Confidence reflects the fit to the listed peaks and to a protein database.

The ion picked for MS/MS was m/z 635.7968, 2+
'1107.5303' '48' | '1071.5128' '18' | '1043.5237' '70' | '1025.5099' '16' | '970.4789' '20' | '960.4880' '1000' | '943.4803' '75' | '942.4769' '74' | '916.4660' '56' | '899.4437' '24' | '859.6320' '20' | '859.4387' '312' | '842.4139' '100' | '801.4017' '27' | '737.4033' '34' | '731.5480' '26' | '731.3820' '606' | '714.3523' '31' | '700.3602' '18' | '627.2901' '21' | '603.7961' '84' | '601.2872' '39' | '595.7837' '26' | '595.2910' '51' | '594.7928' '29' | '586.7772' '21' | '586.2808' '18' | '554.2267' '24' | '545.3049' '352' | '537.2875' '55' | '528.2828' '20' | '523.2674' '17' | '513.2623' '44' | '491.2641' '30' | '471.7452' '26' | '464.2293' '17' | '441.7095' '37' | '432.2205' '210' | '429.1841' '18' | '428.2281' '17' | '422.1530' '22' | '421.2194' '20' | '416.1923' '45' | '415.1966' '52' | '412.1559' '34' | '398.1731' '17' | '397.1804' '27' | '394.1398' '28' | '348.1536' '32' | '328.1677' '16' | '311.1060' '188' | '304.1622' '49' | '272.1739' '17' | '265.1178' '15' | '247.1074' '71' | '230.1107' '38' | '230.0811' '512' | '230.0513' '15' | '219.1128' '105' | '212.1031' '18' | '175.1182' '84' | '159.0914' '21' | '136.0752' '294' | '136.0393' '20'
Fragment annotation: y1 175.1182; y2 304.1622; y3 432.2205; y4 545.3049; y5 731.3820; y6 859.4387; y7 960.4880; y8 1107.5303; b2 311.1060; b3 412.1559; y3-NH3 415.1966; y4-NH3 528.2828; y5-NH3 714.3523; y6-NH3 842.4139; y6-H2O^2+ 421.2194; y7-H2O 942.4769; y7-H2O^2+ 471.7452; y8-CH4SO 1043.5237; b2-CH4SO 247.1074; b3-CH4SO 348.1536; b3-H2O 394.1398; precursor-CH4SO^2+ 603.7961; precursor-NH3^2+ 627.2901; internal TQW 416.1923; internal QWI 428.2281; imm. Y 136.0752; imm. W 159.0914; y7-H2O isotope 943.4803
Assignment: YM(ox)TQWIQER (0.99)
Calculated monoisotopic mass: 1269.5812 Da
Mass error: -1.7 ppm
Bonds covered: 8 of 8
Source protein: Glycerophosphocholine cholinephosphodiesterase ENPP6 (Enpp6, B0BND0)
Organism: Rattus norvegicus
Order taken from the database: none

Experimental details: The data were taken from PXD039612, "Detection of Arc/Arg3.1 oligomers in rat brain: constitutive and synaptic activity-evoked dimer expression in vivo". Sample source (organism): Rattus norvegicus. Proteolysis was carried out with trypsin. Instrument = Orbitrap Exploris 480; fragmentation = HCD.